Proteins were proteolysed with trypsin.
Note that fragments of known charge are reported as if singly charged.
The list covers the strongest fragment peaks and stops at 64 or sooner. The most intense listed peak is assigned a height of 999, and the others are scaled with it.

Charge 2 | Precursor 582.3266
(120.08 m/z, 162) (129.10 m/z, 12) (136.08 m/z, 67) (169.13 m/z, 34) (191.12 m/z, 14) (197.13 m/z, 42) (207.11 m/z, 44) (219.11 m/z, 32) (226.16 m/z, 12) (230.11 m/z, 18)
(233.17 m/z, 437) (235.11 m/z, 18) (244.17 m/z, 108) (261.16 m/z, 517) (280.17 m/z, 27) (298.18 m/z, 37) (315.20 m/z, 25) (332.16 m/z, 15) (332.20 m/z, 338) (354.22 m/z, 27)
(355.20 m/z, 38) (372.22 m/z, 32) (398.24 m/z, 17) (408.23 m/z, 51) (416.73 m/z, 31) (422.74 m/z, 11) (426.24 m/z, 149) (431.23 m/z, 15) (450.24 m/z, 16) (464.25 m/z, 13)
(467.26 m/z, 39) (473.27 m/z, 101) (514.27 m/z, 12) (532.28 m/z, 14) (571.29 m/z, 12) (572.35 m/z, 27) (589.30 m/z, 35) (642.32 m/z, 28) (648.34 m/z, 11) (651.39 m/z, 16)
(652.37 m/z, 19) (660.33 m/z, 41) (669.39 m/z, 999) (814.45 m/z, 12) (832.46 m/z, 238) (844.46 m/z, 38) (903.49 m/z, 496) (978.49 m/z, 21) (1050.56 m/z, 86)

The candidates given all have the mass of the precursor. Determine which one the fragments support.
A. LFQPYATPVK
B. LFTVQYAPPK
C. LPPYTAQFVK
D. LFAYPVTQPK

The peptide is LFAYPVTQPK (D).

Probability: 0.99
Fragment matches: 244.17 y2, 372.22 y3, 473.27 y4, 669.39 y6, 832.46 y7, 416.73 y7(2+), 903.49 y8, 1050.56 y9, 261.16 b2, 332.20 b3, 129.10 y1-H2O, 226.16 y2-H2O, 354.22 y3-H2O, 355.20 y3-NH3, 651.39 y6-H2O, 652.37 y6-NH3, 814.45 y7-H2O, 233.17 a2, 169.13 int. PV-CO, 191.12 int. FA-CO, 197.13 int. PV, 207.11 int. AY-CO, 219.11 int. FA, 230.11 int. TQ, 235.11 int. AY, 280.17 int. PVT-H2O, 298.18 int. PVT, 332.16 int. AYP, 426.24 int. PVTQ, 431.23 int. AYPV, 120.08 Imm-F, 136.08 Imm-Y